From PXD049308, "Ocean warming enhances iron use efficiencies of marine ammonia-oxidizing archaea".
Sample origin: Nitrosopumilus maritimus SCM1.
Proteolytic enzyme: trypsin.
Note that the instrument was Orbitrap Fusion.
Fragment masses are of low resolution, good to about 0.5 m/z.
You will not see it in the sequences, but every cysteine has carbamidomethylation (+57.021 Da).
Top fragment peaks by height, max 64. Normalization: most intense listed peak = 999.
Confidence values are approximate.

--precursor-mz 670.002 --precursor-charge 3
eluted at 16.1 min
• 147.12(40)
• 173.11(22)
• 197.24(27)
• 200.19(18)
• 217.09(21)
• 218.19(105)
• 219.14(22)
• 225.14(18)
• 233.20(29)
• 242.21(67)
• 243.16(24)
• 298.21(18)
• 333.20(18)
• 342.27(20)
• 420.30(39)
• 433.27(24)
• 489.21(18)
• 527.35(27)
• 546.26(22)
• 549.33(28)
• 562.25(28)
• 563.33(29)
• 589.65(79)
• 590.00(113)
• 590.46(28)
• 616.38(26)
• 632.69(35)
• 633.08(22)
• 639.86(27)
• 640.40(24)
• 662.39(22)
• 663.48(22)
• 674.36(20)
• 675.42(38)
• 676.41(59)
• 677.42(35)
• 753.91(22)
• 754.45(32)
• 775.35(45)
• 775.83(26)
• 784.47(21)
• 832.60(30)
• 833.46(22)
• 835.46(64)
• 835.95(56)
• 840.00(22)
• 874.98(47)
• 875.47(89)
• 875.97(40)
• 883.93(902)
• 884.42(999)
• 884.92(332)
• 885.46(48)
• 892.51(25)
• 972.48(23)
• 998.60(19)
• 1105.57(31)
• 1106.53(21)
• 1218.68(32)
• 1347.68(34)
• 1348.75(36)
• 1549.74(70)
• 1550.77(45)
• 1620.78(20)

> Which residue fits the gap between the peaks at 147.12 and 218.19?
Gap of 71.07 observed, consistent with residue mass 71.04 for alanine (A).

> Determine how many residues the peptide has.
A total of 17 residues.

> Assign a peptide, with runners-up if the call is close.
IKPYLDRDDTELESDAK
Certainty: high, 99%

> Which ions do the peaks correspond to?
147.12 y1 +K | 218.19 y2 +A | 333.20 y3 +D | 420.30 y4 +S | 549.33 y5 +E | 662.39 y6 +L | 892.51 y8 +TE | 639.86 y11++ +RDD | 753.91 y13++ +LD | 835.46 y14++ +Y | 883.93 y15++ +P | 590.00 y15+++ | 242.21 b2 +IK | 200.19 y2-H2O

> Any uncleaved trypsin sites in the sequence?
1, on the C-terminal side of R7.

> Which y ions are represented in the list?
y1, y2, y3, y4, y5, y6, y8, y11, y13, y14 and y15.

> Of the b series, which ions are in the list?
b2.